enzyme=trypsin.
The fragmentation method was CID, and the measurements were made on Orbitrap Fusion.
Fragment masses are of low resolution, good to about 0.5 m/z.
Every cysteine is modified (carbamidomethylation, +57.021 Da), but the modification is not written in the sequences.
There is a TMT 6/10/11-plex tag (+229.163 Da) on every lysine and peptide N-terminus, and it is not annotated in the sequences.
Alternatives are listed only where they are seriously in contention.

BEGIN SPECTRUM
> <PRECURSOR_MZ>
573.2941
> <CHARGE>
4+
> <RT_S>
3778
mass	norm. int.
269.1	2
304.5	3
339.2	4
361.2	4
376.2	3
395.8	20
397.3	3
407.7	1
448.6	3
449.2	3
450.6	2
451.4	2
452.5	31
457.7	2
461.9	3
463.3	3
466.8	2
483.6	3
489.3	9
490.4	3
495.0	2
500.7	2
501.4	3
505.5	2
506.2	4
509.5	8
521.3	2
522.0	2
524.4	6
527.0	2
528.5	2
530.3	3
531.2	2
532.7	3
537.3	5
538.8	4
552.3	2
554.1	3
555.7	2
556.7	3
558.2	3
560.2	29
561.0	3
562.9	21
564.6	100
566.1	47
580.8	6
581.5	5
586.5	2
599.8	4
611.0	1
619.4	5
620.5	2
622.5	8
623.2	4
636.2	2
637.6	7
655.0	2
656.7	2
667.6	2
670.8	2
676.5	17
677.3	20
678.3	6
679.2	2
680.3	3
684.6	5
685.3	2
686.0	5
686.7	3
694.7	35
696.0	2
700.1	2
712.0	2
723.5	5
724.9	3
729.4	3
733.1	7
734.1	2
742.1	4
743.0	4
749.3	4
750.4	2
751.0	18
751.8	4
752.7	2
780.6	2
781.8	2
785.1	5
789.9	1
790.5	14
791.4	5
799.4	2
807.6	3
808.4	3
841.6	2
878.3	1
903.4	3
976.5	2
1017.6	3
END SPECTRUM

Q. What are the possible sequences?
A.
- DGAGFLINLIDSPGHVDFSS (99%)

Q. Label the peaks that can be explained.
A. 694.7 -> y13++, 751.0 -> y14++, 530.3 -> b4+, 677.3 -> b5+, 790.5 -> b6+, 395.8 -> b6++, 903.4 -> b7+, 452.5 -> b7++, 1017.6 -> b8+, 566.1 -> b9++, 678.3 -> b5+ M+1, 791.4 -> b6+ M+1

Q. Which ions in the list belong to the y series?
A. y13 and y14.

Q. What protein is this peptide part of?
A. Elongation factor 2 (EEF2, P13639), residues 94 to 113.

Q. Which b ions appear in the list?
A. b4, b5, b6, b7, b8 and b9.